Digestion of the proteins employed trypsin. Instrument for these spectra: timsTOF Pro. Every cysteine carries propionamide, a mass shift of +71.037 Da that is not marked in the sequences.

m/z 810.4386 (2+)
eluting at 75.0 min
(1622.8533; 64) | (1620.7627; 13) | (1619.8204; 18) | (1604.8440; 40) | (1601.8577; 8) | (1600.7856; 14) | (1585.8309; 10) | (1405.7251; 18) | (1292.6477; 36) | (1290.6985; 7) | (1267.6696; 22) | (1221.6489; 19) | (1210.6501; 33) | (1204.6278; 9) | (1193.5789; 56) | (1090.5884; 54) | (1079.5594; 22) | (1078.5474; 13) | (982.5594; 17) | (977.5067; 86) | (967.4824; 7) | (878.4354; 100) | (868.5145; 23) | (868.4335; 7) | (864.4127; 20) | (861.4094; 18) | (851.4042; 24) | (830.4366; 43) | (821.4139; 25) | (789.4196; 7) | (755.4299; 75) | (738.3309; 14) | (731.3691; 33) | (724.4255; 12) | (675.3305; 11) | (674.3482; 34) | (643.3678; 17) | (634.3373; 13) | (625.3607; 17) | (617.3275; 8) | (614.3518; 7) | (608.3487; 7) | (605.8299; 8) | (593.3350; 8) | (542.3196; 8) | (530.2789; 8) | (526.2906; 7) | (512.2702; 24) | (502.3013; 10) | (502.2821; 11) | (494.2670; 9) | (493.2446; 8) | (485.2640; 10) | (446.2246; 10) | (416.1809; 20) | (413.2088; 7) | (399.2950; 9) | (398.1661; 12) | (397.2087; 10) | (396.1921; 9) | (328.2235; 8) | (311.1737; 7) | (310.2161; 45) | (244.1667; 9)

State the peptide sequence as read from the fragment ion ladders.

The precursor ion at m/z 810.4386 carries charge 2+, so its neutral mass is 1618.863 Da.

From the C-terminus, the y series, with water plus one proton (19.018) as its origin:
y? 502.3013: +483.2835 = a stretch of undetermined residues
y? 617.3275: +115.0262 = D
y? 674.3482: +57.0207 = G
y? 821.4139: +147.0657 = F
y? 878.4354: +57.0215 = G
y? 977.5067: +99.0713 = V
y? 1078.5474: +101.0407 = T
y? 1193.5789: +115.0315 = D
y? 1292.6477: +99.0688 = V
y? 1405.7251: +113.0774 = L/I
Last y ion to MH+: 214.14 = a mass that would fit L/I + T

Here is the b series, read from the N-terminus and starting from a proton (1.007):
b? 328.2235: +327.2162 = a stretch of undetermined residues
b? 542.3196: +214.0961 = a mass that would fit D + V
b? 643.3678: +101.0482 = T

Result: {214.14}LVDTVGFGD{483.2835}, incomplete where a mass is shown. L is written for L/I.

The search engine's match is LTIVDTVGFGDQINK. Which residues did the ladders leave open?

- LT: calculated 214.132, observed 214.14
- QINK: calculated 483.281, observed 483.2835
The whole peptide comes to 1618.857 Da, against 1618.863 measured.

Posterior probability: 99%
Peak identities:
mz,ion
878.4354,y8
977.5067,y9
1193.5789,y11
310.2161,b3-H2O
1292.6477,y12
674.3482,y6
821.4139,y7
861.4094,y8-NH3
1405.7251,y13
625.3607,b6-H2O
643.3678,b6
1078.5474,y10
724.4255,b7-H2O
502.3013,y4
328.2235,b3
617.3275,y5
542.3196,b5
Looks chimeric with: VNDSILFVNEVDVR (2+), giving b4 416.1809, y6 731.3691, b7 789.4196, y7 830.4366, y9 1090.5884, y11 1290.6985